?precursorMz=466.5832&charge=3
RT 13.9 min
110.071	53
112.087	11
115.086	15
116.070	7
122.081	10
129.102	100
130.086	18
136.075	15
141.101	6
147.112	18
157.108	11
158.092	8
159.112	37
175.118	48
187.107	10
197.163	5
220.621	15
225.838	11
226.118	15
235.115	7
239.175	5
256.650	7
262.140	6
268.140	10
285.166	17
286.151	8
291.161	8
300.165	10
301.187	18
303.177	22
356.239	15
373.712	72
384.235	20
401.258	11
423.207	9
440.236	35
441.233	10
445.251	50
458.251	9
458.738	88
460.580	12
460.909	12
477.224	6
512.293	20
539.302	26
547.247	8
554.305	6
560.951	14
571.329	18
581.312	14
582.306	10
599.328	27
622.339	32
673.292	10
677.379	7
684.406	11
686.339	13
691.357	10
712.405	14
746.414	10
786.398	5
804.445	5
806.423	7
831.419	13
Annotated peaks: 175.118 = y1, 303.177 = y2, 440.236 = y3, 220.621 = y3 2+, 539.302 = y4, 686.339 = y5, 285.166 = b2, 384.235 = b3, 512.293 = b4, 256.650 = b4 2+, 599.328 = b5, 300.165 = b5 2+, 712.405 = b6, 157.108 = y1-H2O, 158.092 = y1-NH3, 286.151 = y2-NH3, 423.207 = y3-NH3, 622.339 = y5-CH4SO, 268.140 = b2-NH3, 581.312 = b5-H2O, 291.161 = b5-H2O 2+, 356.239 = a3, 571.329 = a5, 445.251 = precursor-CH4SO 3+, 460.580 = precursor-H2O 3+, 460.909 = precursor-NH3 3+, 110.071 = immonium H, 112.087 = immonium R-NH3
Rank 1: RQVQSLM(ox)VHQR
Probability correct: 0.99
PTMs: oxidation on M7
Molecular formula: C57H100N22O17S
Error: -5.7 ppm
Intensity explained: 47%
Bonds covered: 9 of 10
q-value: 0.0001
Order not fixed by the main ion series: R1-Q2

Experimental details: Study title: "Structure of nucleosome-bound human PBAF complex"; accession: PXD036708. Sample: Homo sapiens. Experimental condition: strain: Expi293F; material: purified recombinant PBAF complex bound to acetylated nucleosome; treatment: DSS cross-linking with ADP-BeF3. Digest: trypsin. The mass spectrometer used was Q Exactive, with HCD as the fragmentation method.